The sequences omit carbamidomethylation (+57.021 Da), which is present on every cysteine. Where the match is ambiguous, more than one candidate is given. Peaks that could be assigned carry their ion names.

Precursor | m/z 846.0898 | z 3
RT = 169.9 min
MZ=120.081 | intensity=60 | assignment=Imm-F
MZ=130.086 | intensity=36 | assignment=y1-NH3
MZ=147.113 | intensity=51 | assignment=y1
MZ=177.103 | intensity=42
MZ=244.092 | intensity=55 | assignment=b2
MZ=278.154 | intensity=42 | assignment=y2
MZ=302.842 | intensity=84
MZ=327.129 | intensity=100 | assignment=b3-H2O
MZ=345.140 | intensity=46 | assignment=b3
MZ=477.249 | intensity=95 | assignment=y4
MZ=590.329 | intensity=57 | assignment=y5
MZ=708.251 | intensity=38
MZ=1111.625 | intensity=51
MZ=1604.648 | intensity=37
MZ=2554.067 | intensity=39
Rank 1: DQTVAFLGAGSAGCGIAEQIIAQMK - 90%
Modifications: only the fixed ones; Mass error: +0.6 ppm; Share of listed intensity explained: 65%; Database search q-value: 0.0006; From protein: NAD-dependent malic enzyme (maeA, B4ESY2); Residues: 295-319; Species: Proteus mirabilis; Stretches of unproven order: D1-Q2, V4-I20, A22-Q23

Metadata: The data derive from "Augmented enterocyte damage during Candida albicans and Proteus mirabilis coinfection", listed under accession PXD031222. Organisms in this study: Candida albicans and Proteus mirabilis HI4320. Conditions of this sample: strain: HI4320; medium: KBM cell culture medium; treatment: none (unconditioned medium); time: 5 h. Cleavage enzyme: trypsin. Spectra were acquired on Q Exactive HF.